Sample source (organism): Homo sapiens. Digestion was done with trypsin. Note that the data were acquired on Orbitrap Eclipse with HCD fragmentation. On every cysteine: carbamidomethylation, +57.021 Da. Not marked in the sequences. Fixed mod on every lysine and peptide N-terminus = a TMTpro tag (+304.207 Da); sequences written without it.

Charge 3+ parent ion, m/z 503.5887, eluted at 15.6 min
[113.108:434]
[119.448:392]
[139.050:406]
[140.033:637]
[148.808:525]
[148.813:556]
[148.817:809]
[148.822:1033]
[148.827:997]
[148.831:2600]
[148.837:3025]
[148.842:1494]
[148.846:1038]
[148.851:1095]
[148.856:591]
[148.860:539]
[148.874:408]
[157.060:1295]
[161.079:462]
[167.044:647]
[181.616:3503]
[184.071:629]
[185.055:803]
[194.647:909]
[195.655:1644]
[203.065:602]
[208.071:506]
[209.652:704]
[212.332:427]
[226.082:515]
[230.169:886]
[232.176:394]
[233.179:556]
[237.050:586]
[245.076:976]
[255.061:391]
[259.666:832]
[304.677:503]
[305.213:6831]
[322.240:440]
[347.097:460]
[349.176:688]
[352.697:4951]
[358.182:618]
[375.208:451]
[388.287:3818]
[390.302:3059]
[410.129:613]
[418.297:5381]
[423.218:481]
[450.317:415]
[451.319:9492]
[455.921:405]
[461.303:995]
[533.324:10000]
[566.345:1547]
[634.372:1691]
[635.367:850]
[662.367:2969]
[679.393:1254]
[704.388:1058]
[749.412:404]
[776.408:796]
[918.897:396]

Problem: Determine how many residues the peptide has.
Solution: The peptide is 7 residues long.

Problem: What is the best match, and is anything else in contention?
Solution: IDENS(+79.97)DK
How sure: almost certain

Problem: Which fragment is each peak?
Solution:
451.319: y1+ +K
566.345: y2+ +D
418.297: b1+ +I
533.324: b2+ +D
662.367: b3+ +E
776.408: b4+ +N
635.367: y3-H3PO4+
749.412: y4-H3PO4+
375.208: y4-H3PO4++
390.302: a1+
634.372: a3+
305.213: intact tag

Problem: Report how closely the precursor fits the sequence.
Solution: The theoretical value, m/z 503.5878, yields a relative error of +1.7 ppm.

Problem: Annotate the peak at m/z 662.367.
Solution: The peak at m/z 662.367 is assigned to b3+, which represents the first 3 residues (IDE), charge 1+.